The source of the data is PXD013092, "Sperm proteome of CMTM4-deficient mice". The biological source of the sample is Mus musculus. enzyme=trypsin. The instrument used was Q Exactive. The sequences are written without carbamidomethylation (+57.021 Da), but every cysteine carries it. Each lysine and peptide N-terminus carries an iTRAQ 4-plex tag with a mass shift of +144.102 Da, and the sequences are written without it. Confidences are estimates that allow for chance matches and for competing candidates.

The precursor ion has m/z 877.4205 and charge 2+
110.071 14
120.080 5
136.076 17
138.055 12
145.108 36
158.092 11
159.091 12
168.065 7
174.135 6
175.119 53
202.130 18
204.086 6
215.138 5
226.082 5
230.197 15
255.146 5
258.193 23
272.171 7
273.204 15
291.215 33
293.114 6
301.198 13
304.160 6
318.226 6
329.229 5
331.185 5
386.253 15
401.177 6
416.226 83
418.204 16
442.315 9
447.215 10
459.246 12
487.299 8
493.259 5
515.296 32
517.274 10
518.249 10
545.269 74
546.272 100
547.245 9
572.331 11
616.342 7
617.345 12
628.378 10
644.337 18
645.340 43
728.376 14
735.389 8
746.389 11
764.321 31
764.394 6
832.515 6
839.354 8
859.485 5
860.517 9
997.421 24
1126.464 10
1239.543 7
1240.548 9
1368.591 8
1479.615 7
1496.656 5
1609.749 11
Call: LQELEGTYEENER
Chance of being right: 0.99
Molecular formula: C71[13C]3H116N19[15N]O29
Mass error: -1.3 ppm
From protein: Laminin subunit beta-2 (Lamb2, Q61292)
Residues the ladder does not order: G6-T7, Y8-E9
Labelled peaks: 136.076 (immonium Y), 145.108 (cleaved tag), 158.092 (y1-17), 175.119 (y1), 230.197 (a1), 258.193 (b1), 304.160 (y2), 386.253 (b2), 401.177 (y3-17), 418.204 (y3), 487.299 (a3), 515.296 (b3), 547.245 (y4), 628.378 (b4), 839.354 (y6), 997.421 (y8), 1126.464 (y9), 1239.543 (y10), 1240.548 (y10+i), 1368.591 (y11), 1479.615 (y12-17), 1496.656 (y12)